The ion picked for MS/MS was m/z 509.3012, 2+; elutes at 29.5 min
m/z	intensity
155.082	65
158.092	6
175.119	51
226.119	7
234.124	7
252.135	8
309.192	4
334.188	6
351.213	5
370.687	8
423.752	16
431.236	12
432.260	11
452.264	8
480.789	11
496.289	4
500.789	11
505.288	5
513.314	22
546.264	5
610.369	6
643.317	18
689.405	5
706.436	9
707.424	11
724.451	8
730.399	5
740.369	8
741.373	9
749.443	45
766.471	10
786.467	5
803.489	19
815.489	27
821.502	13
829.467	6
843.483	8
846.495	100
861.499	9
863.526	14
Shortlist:
1. GPPPRPQLR (confidence 0.85)
Calculated monoisotopic mass: 1016.5879 Da
Precursor mass error: -0.1 ppm
Explained intensity: 73%
Bonds covered: 6 of 8
Measured neutral mass: 1016.588 Da
Residues whose order the peaks leave open: P4-R5, P6-Q7
Peaks accounted for:
155.082	65	b2
158.092	6	y1-NH3
175.119	51	y1
226.119	7	internal PQ
234.124	7	b3-H2O
252.135	8	b3
309.192	4	unknown
334.188	6	unknown
351.213	5	internal PPR
370.687	8	unknown
423.752	16	y7-NH3++
431.236	12	unknown
432.260	11	y7++
452.264	8	unknown
480.789	11	y8++
496.289	4	y4-NH3
500.789	11	p-NH3++
505.288	5	b5
513.314	22	y4
546.264	5	unknown
610.369	6	unknown
643.317	18	unknown
689.405	5	internal PPRPQL
706.436	9	unknown
707.424	11	unknown
724.451	8	unknown
730.399	5	b7
740.369	8	unknown
741.373	9	unknown
749.443	45	y6-NH3
766.471	10	y6
786.467	5	unknown
803.489	19	unknown
815.489	27	a8
821.502	13	unknown
829.467	6	unknown
843.483	8	b8
846.495	100	y7-NH3
861.499	9	unknown
863.526	14	y7

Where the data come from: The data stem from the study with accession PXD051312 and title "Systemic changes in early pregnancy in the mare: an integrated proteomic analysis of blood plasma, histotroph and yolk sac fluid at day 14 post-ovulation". The analysed material came from Equus caballus. Digestion of the proteins employed trypsin. Ions fragmented via HCD.